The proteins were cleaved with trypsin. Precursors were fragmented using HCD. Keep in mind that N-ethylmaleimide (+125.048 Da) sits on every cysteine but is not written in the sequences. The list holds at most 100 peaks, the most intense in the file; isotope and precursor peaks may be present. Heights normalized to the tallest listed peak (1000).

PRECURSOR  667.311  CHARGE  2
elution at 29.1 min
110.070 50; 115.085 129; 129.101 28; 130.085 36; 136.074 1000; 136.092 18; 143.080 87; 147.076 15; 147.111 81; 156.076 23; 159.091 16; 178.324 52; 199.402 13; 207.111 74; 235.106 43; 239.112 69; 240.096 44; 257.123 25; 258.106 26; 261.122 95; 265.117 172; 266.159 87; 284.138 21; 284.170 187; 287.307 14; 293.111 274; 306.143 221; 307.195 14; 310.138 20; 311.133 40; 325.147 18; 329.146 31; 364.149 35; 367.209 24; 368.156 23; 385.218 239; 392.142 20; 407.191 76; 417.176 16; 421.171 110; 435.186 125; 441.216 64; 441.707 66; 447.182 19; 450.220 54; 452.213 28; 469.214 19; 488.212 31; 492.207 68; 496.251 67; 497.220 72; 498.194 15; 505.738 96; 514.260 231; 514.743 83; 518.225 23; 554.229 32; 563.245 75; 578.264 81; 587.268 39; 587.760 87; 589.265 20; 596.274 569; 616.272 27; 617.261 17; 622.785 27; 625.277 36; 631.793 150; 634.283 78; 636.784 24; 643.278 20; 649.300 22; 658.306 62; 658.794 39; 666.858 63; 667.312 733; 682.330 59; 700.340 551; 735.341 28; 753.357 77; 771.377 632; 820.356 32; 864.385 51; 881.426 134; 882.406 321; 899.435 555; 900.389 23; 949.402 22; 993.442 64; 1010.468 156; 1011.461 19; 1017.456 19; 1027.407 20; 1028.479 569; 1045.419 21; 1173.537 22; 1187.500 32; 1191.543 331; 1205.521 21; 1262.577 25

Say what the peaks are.
- 110.07: Imm-H
- 115.09: a2+
- 129.10: y1-H2O+
- 130.09: y1-NH3+
- 136.07: Imm-Y
- 143.08: b2+
- 147.11: y1+
- 159.09: Imm-W
- 207.11: int(AY-CO)
- 235.11: int(AY)
- 239.11: int(TH)
- 240.10: int(EQ-H2O)
- 258.11: int(EQ)
- 265.12: int(YE-CO)
- 266.16: y2-H2O+
- 284.17: y2+
- 293.11: int(YE)
- 306.14: b3+
- 311.13: int(EQA-H2O)
- 329.15: int(EQA)
- 364.15: int(AYE)
- 367.21: y3-H2O+
- 368.16: int(ETH)
- 385.22: y3+
- 407.19: a4+
- 417.18: b4-H2O+
- 421.17: int(YEQ)
- 435.19: b4+
- 441.22: y7-H2O++
- 441.71: y7-NH3++
- 450.22: y7++
- 488.21: int(AWET)
- 492.21: int(AYEQ)
- 496.25: y4-H2O+
- 505.74: y8-H2O++
- 514.26: y4+
- 514.74: y8++
- 563.25: b5+
- 587.27: y9-H2O++
- 587.76: y9-NH3++
- 596.27: y9++
- 616.27: b6-H2O+
- 617.26: b6-NH3+
- 622.79: y10-H2O++
- 631.79: y10++
- 634.28: b6+
- 658.31: precursor-H2O++
- 658.79: precursor-NH3++
- 667.31: precursor++
- 682.33: y5-H2O+
- 700.34: y5+
- 753.36: y6-H2O+
- 771.38: y6+
- 820.36: b7+
- 881.43: y7-H2O+
- 882.41: y7-NH3+
- 899.44: y7+
- 949.40: b8+
- 1010.47: y8-H2O+
- 1028.48: y8+
- 1173.54: y9-H2O+
- 1187.50: b10+
- 1191.54: y9+
- 1262.58: y10+

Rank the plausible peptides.
AAYEQAWETHK (0.99)